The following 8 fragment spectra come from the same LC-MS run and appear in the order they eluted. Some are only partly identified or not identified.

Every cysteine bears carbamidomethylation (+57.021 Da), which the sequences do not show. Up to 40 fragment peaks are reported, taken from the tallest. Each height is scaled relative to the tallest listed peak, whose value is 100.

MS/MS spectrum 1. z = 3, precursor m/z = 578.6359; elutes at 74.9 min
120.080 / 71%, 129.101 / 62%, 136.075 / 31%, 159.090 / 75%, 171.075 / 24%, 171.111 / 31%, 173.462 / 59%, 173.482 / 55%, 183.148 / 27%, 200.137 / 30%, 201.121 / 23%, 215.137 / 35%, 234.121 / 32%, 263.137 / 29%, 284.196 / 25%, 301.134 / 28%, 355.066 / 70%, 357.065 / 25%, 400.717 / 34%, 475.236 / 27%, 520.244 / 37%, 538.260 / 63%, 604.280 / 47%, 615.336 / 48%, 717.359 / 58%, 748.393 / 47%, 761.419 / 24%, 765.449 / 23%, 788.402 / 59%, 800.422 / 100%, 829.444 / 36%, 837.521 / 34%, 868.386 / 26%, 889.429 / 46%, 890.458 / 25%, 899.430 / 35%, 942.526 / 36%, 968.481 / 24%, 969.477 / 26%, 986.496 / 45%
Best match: ETHGLPLPTALENWR
ID confidence: 90%
Share of listed intensity explained: 31%
Peaks accounted for:
120.080 / 71% = ?, 129.101 / 62% = ?, 136.075 / 31% = ?, 159.090 / 75% = imm. W, 171.075 / 24% = ?, 171.111 / 31% = ?, 173.462 / 59% = ?, 173.482 / 55% = ?, 183.148 / 27% = ?, 200.137 / 30% = ?, 201.121 / 23% = ?, 215.137 / 35% = ?, 234.121 / 32% = ?, 263.137 / 29% = ?, 284.196 / 25% = ?, 301.134 / 28% = ?, 355.066 / 70% = ?, 357.065 / 25% = ?, 400.717 / 34% = ?, 475.236 / 27% = y3, 520.244 / 37% = b5-H2O, 538.260 / 63% = b5, 604.280 / 47% = y4, 615.336 / 48% = ?, 717.359 / 58% = y5, 748.393 / 47% = b7, 761.419 / 24% = ?, 765.449 / 23% = ?, 788.402 / 59% = y6, 800.422 / 100% = ?, 829.444 / 36% = ?, 837.521 / 34% = ?, 868.386 / 26% = ?, 889.429 / 46% = ?, 890.458 / 25% = ?, 899.430 / 35% = ?, 942.526 / 36% = ?, 968.481 / 24% = y8-H2O, 969.477 / 26% = y8-NH3, 986.496 / 45% = y8

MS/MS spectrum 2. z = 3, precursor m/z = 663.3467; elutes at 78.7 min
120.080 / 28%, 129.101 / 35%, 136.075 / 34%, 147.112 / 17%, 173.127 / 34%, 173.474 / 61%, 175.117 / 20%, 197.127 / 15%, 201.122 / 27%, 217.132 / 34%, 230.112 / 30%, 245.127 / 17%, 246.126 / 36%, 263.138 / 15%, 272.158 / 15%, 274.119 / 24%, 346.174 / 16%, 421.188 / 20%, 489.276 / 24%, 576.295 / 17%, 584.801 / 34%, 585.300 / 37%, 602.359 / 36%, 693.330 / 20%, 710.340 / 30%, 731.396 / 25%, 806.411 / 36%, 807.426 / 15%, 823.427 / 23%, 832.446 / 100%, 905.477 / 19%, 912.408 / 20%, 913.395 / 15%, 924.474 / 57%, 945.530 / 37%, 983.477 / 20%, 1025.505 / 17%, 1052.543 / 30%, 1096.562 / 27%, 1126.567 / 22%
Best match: QLEQENTSLITEINSIR
ID confidence: 90%
Share of listed intensity explained: 24%
Peaks accounted for:
120.080 / 28% = ?, 129.101 / 35% = ?, 136.075 / 34% = ?, 147.112 / 17% = ?, 173.127 / 34% = ?, 173.474 / 61% = ?, 175.117 / 20% = y1, 197.127 / 15% = ?, 201.122 / 27% = ?, 217.132 / 34% = ?, 230.112 / 30% = ?, 245.127 / 17% = ?, 246.126 / 36% = ?, 263.138 / 15% = ?, 272.158 / 15% = ?, 274.119 / 24% = ?, 346.174 / 16% = ?, 421.188 / 20% = ?, 489.276 / 24% = y4, 576.295 / 17% = ?, 584.801 / 34% = ?, 585.300 / 37% = ?, 602.359 / 36% = y5, 693.330 / 20% = ?, 710.340 / 30% = ?, 731.396 / 25% = y6, 806.411 / 36% = ?, 807.426 / 15% = ?, 823.427 / 23% = ?, 832.446 / 100% = y7, 905.477 / 19% = ?, 912.408 / 20% = b8-H2O, 913.395 / 15% = b8-NH3, 924.474 / 57% = ?, 945.530 / 37% = y8, 983.477 / 20% = ?, 1025.505 / 17% = ?, 1052.543 / 30% = ?, 1096.562 / 27% = ?, 1126.567 / 22% = ?

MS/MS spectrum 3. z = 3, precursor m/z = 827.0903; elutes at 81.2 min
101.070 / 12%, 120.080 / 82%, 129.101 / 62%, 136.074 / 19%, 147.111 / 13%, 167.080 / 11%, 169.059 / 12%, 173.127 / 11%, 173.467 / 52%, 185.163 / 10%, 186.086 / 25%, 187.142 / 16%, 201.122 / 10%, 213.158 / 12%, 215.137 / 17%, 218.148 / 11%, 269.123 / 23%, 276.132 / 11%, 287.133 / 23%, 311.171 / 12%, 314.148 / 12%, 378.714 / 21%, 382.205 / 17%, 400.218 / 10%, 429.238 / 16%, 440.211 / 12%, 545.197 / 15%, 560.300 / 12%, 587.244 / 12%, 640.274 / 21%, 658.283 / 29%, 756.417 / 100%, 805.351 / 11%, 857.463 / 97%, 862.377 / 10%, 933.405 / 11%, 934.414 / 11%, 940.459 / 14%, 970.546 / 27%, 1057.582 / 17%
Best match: GQTLLDQTTFTDTSITPVNEVAK
ID confidence: 90%
Share of listed intensity explained: 72%
Protein match: Vascular cell adhesion protein 1 (H4Q32_009819, A0ABQ8MT92)
Organism: Labeo rohita
Peaks accounted for:
101.070 / 12% = imm. Q, 120.080 / 82% = imm. F, 129.101 / 62% = y1-H2O, 136.074 / 19% = ?, 147.111 / 13% = y1, 167.080 / 11% = ?, 169.059 / 12% = b2-NH3, 173.127 / 11% = ?, 173.467 / 52% = ?, 185.163 / 10% = ?, 186.086 / 25% = b2, 187.142 / 16% = internal TL-CO, 201.122 / 10% = y2-NH3, 213.158 / 12% = ?, 215.137 / 17% = internal TL, 218.148 / 11% = y2, 269.123 / 23% = b3-H2O, 276.132 / 11% = ?, 287.133 / 23% = b3, 311.171 / 12% = internal PVN, 314.148 / 12% = ?, 378.714 / 21% = y7++, 382.205 / 17% = b4-H2O, 400.218 / 10% = b4, 429.238 / 16% = y8++, 440.211 / 12% = internal PVNE, 545.197 / 15% = ?, 560.300 / 12% = y5, 587.244 / 12% = ?, 640.274 / 21% = ?, 658.283 / 29% = ?, 756.417 / 100% = y7, 805.351 / 11% = ?, 857.463 / 97% = y8, 862.377 / 10% = ?, 933.405 / 11% = ?, 934.414 / 11% = ?, 940.459 / 14% = b9-H2O, 970.546 / 27% = y9, 1057.582 / 17% = y10

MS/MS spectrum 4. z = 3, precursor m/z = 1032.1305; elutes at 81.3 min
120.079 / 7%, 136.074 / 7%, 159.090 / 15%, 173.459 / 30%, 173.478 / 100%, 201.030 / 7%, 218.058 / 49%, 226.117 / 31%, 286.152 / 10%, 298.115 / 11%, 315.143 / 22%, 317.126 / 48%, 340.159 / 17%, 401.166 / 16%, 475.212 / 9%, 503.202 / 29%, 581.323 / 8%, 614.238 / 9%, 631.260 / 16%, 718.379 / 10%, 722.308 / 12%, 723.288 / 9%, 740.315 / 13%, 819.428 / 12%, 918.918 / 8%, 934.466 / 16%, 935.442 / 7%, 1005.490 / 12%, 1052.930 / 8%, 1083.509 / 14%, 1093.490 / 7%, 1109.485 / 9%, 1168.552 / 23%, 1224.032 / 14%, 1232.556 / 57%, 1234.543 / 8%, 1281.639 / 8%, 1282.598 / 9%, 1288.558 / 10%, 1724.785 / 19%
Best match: GCVWQPSDTPNQPWCIYADTHGYITK
ID confidence: 90%
Share of listed intensity explained: 59%
Protein match: alpha-glucosidase (ROHU_027176, A0A498MAV4)
Organism: Labeo rohita
Peaks accounted for:
120.079 / 7% = ?, 136.074 / 7% = imm. Y, 159.090 / 15% = imm. W, 173.459 / 30% = ?, 173.478 / 100% = ?, 201.030 / 7% = ?, 218.058 / 49% = b2, 226.117 / 31% = internal QP, 286.152 / 10% = internal VW, 298.115 / 11% = ?, 315.143 / 22% = internal WQ, 317.126 / 48% = b3, 340.159 / 17% = internal PNQ, 401.166 / 16% = internal PSDT, 475.212 / 9% = ?, 503.202 / 29% = b4, 581.323 / 8% = y5, 614.238 / 9% = b5-NH3, 631.260 / 16% = b5, 718.379 / 10% = y6, 722.308 / 12% = ?, 723.288 / 9% = ?, 740.315 / 13% = ?, 819.428 / 12% = y7, 918.918 / 8% = ?, 934.466 / 16% = ?, 935.442 / 7% = ?, 1005.490 / 12% = y9, 1052.930 / 8% = ?, 1083.509 / 14% = ?, 1093.490 / 7% = ?, 1109.485 / 9% = ?, 1168.552 / 23% = y10, 1224.032 / 14% = y21-NH3++, 1232.556 / 57% = y21++, 1234.543 / 8% = ?, 1281.639 / 8% = y11, 1282.598 / 9% = ?, 1288.558 / 10% = ?, 1724.785 / 19% = y14

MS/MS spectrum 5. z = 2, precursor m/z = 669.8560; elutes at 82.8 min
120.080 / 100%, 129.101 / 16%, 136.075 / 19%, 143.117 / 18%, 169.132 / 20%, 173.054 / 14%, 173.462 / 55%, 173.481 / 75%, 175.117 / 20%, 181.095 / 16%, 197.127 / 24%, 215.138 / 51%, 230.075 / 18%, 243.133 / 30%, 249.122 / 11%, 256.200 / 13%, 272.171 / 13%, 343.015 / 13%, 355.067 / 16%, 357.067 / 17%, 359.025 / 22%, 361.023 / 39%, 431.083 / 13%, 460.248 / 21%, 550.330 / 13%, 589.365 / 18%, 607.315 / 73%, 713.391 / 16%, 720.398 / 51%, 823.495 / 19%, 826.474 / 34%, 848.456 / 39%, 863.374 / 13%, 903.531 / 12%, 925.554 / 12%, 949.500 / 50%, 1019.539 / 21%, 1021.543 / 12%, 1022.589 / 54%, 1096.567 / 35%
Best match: ELFTQIFSTPR
ID confidence: 99%
Share of listed intensity explained: 44%
Protein match: Ribosome biogenesis protein BRX1 homolog (ROHU_035427, A0A498MD24)
Organism: Labeo rohita
Peaks accounted for:
120.080 / 100% = imm. F, 129.101 / 16% = ?, 136.075 / 19% = ?, 143.117 / 18% = ?, 169.132 / 20% = ?, 173.054 / 14% = ?, 173.462 / 55% = ?, 173.481 / 75% = ?, 175.117 / 20% = y1, 181.095 / 16% = ?, 197.127 / 24% = ?, 215.138 / 51% = a2, 230.075 / 18% = ?, 243.133 / 30% = b2, 249.122 / 11% = internal FT, 256.200 / 13% = ?, 272.171 / 13% = y2, 343.015 / 13% = ?, 355.067 / 16% = ?, 357.067 / 17% = ?, 359.025 / 22% = ?, 361.023 / 39% = ?, 431.083 / 13% = ?, 460.248 / 21% = y4, 550.330 / 13% = ?, 589.365 / 18% = ?, 607.315 / 73% = y5, 713.391 / 16% = ?, 720.398 / 51% = y6, 823.495 / 19% = ?, 826.474 / 34% = ?, 848.456 / 39% = y7, 863.374 / 13% = ?, 903.531 / 12% = ?, 925.554 / 12% = ?, 949.500 / 50% = y8, 1019.539 / 21% = ?, 1021.543 / 12% = ?, 1022.589 / 54% = ?, 1096.567 / 35% = y9

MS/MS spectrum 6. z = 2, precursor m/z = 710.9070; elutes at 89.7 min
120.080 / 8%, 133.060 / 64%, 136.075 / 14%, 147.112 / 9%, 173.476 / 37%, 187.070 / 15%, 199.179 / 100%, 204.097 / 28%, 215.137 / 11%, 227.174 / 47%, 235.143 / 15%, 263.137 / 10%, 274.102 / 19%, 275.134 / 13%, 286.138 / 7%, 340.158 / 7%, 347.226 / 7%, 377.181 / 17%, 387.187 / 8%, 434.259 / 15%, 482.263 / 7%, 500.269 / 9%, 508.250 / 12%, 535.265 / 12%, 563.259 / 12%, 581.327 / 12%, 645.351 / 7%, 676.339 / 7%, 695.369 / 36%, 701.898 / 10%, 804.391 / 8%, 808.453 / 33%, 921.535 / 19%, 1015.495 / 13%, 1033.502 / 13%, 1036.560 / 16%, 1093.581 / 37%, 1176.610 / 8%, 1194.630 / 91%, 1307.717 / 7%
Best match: LLTGDLLNFSSLK
ID confidence: 99%
Share of listed intensity explained: 64%
Protein match: Glutathione peroxidase 1 (H4Q32_023255, A0ABQ8M857)
Organism: Labeo rohita
Peaks accounted for:
120.080 / 8% = imm. F, 133.060 / 64% = ?, 136.075 / 14% = ?, 147.112 / 9% = y1, 173.476 / 37% = ?, 187.070 / 15% = ?, 199.179 / 100% = a2, 204.097 / 28% = ?, 215.137 / 11% = internal LT, 227.174 / 47% = b2, 235.143 / 15% = ?, 263.137 / 10% = ?, 274.102 / 19% = internal TGD, 275.134 / 13% = ?, 286.138 / 7% = internal GDL, 340.158 / 7% = ?, 347.226 / 7% = y3, 377.181 / 17% = ?, 387.187 / 8% = internal LTGD, 434.259 / 15% = y4, 482.263 / 7% = b5-H2O, 500.269 / 9% = b5, 508.250 / 12% = ?, 535.265 / 12% = ?, 563.259 / 12% = ?, 581.327 / 12% = y5, 645.351 / 7% = y12-H2O++, 676.339 / 7% = ?, 695.369 / 36% = y6, 701.898 / 10% = parent-H2O++, 804.391 / 8% = ?, 808.453 / 33% = y7, 921.535 / 19% = y8, 1015.495 / 13% = ?, 1033.502 / 13% = ?, 1036.560 / 16% = y9, 1093.581 / 37% = y10, 1176.610 / 8% = y11-H2O, 1194.630 / 91% = y11, 1307.717 / 7% = y12

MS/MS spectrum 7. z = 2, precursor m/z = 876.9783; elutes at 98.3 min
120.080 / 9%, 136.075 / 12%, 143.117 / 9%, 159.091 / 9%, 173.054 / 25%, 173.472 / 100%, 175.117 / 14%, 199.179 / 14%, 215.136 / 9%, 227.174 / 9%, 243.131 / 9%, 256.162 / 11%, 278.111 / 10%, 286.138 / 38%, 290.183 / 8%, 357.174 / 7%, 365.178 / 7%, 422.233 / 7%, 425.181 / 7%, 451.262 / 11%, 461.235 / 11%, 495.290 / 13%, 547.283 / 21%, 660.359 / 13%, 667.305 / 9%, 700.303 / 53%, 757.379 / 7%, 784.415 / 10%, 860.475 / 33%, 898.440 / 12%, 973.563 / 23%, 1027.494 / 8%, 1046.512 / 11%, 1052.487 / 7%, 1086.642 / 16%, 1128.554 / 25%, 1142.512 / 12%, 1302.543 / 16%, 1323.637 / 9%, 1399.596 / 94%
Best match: LEYNFLISLLPSSTR
ID confidence: 99%
Share of listed intensity explained: 25%
Protein match: C-type mannose receptor 2 (H4Q32_007697, A0ABQ8MGW1)
Organism: Labeo rohita
Peaks accounted for:
120.080 / 9% = imm. F, 136.075 / 12% = imm. Y, 143.117 / 9% = ?, 159.091 / 9% = ?, 173.054 / 25% = ?, 173.472 / 100% = ?, 175.117 / 14% = y1, 199.179 / 14% = ?, 215.136 / 9% = a2, 227.174 / 9% = ?, 243.131 / 9% = b2, 256.162 / 11% = ?, 278.111 / 10% = ?, 286.138 / 38% = ?, 290.183 / 8% = ?, 357.174 / 7% = ?, 365.178 / 7% = ?, 422.233 / 7% = y8-NH3++, 425.181 / 7% = internal YNF, 451.262 / 11% = ?, 461.235 / 11% = ?, 495.290 / 13% = ?, 547.283 / 21% = y5, 660.359 / 13% = y6, 667.305 / 9% = b5, 700.303 / 53% = ?, 757.379 / 7% = ?, 784.415 / 10% = ?, 860.475 / 33% = y8, 898.440 / 12% = ?, 973.563 / 23% = y9, 1027.494 / 8% = ?, 1046.512 / 11% = ?, 1052.487 / 7% = ?, 1086.642 / 16% = y10, 1128.554 / 25% = ?, 1142.512 / 12% = ?, 1302.543 / 16% = ?, 1323.637 / 9% = ?, 1399.596 / 94% = ?

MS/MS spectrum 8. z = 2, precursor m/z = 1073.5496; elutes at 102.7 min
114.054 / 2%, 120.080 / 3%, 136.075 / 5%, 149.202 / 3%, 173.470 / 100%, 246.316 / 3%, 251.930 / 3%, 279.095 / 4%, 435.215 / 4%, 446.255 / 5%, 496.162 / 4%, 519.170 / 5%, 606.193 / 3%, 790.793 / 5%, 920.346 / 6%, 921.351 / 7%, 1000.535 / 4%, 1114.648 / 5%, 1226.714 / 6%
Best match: [Gln->pyro-Glu]-QEYDSTNVILLQELAGLEK
ID confidence: 60%
Peaks accounted for:
114.054 / 2% = ?, 120.080 / 3% = ?, 136.075 / 5% = imm. Y, 149.202 / 3% = ?, 173.470 / 100% = ?, 246.316 / 3% = ?, 251.930 / 3% = ?, 279.095 / 4% = ?, 435.215 / 4% = ?, 446.255 / 5% = y4, 496.162 / 4% = ?, 519.170 / 5% = ?, 606.193 / 3% = b5, 790.793 / 5% = ?, 920.346 / 6% = b8, 921.351 / 7% = b8 M+1, 1000.535 / 4% = ?, 1114.648 / 5% = ?, 1226.714 / 6% = y11

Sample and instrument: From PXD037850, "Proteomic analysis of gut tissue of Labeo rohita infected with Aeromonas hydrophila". This sample is of Labeo rohita origin. Conditions of this sample: material: intestine tissue; treatment: vehicle (PBS injection); time: 48 hours post infection. Digestion enzyme: trypsin. Spectra were acquired by HCD fragmentation; the instrument was Orbitrap Fusion.